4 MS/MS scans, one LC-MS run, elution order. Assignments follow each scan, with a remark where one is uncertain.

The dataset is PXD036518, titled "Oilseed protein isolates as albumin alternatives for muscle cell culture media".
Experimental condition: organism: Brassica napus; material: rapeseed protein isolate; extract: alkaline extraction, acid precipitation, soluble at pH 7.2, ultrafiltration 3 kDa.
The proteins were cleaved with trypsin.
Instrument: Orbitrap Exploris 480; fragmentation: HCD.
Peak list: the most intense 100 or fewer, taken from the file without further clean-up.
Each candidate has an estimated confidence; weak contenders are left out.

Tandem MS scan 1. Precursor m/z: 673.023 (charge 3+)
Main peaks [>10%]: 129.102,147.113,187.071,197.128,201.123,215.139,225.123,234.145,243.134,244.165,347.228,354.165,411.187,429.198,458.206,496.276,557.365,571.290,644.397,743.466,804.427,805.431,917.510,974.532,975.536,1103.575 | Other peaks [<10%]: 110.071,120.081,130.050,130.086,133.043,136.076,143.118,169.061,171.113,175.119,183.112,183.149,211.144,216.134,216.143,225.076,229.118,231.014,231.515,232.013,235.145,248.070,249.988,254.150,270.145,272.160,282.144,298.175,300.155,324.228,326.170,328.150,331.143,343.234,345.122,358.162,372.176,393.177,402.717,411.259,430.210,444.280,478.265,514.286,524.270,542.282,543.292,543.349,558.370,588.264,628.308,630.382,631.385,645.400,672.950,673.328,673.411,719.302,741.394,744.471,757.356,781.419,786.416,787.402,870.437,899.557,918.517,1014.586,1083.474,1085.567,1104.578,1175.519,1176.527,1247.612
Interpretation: VEEVKASMEN[+0.9840]GVLSVTVPK, highly likely
Elemental formula: C87H149N21O31S; Explained intensity: 13%
What each peak is: 147.113 y1; 244.165 y2; 343.234 y3; 444.280 y4; 543.349 y5; 630.382 y6; 743.466 y7; 899.557 y9; 1014.586 y10; 229.118 b2; 358.162 b3; 1175.519 b11; 588.264 b11^2+; 129.102 y1-H2O; 130.086 y1-NH3; 201.123 a2; 631.385 y6 13C; 744.471 y7 13C; 1176.527 b11 13C

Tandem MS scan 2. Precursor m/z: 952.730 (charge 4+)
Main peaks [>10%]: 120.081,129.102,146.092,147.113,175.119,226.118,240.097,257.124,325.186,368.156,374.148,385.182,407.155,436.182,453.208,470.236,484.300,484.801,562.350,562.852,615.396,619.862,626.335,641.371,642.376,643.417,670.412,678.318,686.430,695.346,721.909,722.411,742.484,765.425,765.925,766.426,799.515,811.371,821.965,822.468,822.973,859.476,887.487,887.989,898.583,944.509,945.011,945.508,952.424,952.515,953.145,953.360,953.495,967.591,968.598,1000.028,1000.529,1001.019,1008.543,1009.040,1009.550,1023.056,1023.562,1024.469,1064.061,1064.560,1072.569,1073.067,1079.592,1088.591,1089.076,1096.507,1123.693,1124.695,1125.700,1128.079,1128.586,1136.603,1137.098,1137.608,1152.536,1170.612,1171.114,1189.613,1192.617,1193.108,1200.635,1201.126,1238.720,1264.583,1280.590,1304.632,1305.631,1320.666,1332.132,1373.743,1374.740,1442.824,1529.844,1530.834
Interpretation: LAGNNPQGGFGGPQQQQPQQNM[+15.9949]LNGFDPQVLAQALK as its M+1 isotope, more likely than not; else LAGNNPQGGFGGPQQQQPQQNM[+15.9949]LN[+0.9840]GFDPQVLAQALK, less likely
Deamidation and a 13C precursor both add about 1 Da.
What each peak is (best match): 147.113 y1; 643.417 y6; 742.484 y7; 967.591 y9; 484.300 y9^2+; 1192.617 y21^2+; 1320.666 y23^2+; 470.236 b5; 695.346 b7; 129.102 y1-H2O; 453.208 b5-NH3; 678.318 b7-NH3; 120.081 Imm-F; 484.801 y9^2+ 13C; 968.598 y9 13C

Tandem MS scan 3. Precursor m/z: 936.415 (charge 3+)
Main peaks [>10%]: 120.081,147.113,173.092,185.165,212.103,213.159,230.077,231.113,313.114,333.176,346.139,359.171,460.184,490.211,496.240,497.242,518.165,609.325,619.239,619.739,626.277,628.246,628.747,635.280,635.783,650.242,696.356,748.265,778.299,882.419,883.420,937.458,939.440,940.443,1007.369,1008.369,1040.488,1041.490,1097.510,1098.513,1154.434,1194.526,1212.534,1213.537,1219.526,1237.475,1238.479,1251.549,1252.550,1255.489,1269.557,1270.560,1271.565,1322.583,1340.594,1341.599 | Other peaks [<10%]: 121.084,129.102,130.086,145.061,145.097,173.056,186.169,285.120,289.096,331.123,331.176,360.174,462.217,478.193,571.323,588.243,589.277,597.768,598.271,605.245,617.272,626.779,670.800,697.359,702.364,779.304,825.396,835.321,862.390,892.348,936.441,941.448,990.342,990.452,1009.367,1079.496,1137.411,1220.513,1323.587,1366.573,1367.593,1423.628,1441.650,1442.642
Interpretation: VIPNFMC[+57.0215]QGGDFTAGN[+0.9840]GTGGESIYGEK, almost certain
Elemental formula: C120H179N31O43S2; Explained intensity: 77%
What each peak is: 147.113 y1; 333.176 y3; 496.240 y4; 609.325 y5; 696.356 y6; 825.396 y7; 882.419 y8; 939.440 y9; 1040.488 y10; 1097.510 y11; 1212.534 y12; 1269.557 y13; 635.280 y13^2+; 1340.594 y14; 670.800 y14^2+; 1441.650 y15; 213.159 b2; 571.323 b5; 702.364 b6; 862.390 b7; 990.452 b8; 1219.526 b11; 129.102 y1-H2O; 130.086 y1-NH3; 1079.496 y11-H2O; 1194.526 y12-H2O; 597.768 y12-H2O^2+; 1251.549 y13-H2O; 626.277 y13-H2O^2+; 1322.583 y14-H2O; 1423.628 y15-H2O; 185.165 a2; 145.061 internal GD-CO; 145.097 internal TA-CO; 173.056 internal GD; 173.092 internal TA; 212.103 internal PN; 230.077 internal GGD; 289.096 internal C[+57.0215]Q; 331.123 internal GN[+0.9840]GT; 359.171 internal PNF; 490.211 internal PNFM; 650.242 internal PNFMC[+57.0215]; 778.299 internal PNFMC[+57.0215]Q; 120.081 Imm-F; 121.084 Imm-F 13C; 186.169 a2 13C; 360.174 internal PNF 13C; 497.242 y4 13C; 598.271 y12-H2O^2+ 13C; 626.779 y13-H2O^2+ 13C; 635.783 y13^2+ 13C; 697.359 y6 13C; 779.304 internal PNFMC[+57.0215]Q 13C; 883.420 y8 13C; 940.443 y9 13C; 941.448 y9 13C2; 1041.490 y10 13C; 1098.513 y11 13C; 1213.537 y12 13C; 1252.550 y13-H2O 13C; 1270.560 y13 13C; 1271.565 y13 13C2; 1323.587 y14-H2O 13C; 1341.599 y14 13C; 1442.642 y15 13C

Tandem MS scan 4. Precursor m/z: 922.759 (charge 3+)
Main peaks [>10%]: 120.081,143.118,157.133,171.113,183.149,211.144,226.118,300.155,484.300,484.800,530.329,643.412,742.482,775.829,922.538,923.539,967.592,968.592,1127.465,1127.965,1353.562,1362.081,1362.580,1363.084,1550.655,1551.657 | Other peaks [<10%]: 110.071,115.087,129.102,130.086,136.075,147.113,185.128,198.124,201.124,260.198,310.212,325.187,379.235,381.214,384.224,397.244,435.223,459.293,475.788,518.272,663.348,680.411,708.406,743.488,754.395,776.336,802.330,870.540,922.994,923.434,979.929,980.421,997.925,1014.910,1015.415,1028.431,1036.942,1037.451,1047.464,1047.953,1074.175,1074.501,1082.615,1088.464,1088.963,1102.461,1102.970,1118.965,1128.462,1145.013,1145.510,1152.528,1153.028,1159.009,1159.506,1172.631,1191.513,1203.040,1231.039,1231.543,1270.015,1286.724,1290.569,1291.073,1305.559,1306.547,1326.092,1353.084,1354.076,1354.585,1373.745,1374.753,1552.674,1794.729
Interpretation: VAEYPIVSIEDPFDQDDWEHYAK, almost certain
Elemental formula: C127H176N28O42; Explained intensity: 21%
What each peak is: 147.113 y1; 381.214 y3; 518.272 y4; 1191.513 y9; 1550.655 y12; 775.829 y12^2+; 1794.729 y14; 997.925 y16^2+; 1047.464 y17^2+; 1152.528 y19^2+; 171.113 b2; 300.155 b3; 129.102 y1-H2O; 130.086 y1-NH3; 201.124 y2-NH3; 143.118 a2; 310.212 internal PIV; 397.244 internal PIVS; 110.071 Imm-H; 120.081 Imm-F; 136.075 Imm-Y; 776.336 y12^2+ 13C; 1153.028 y19^2+ 13C; 1551.657 y12 13C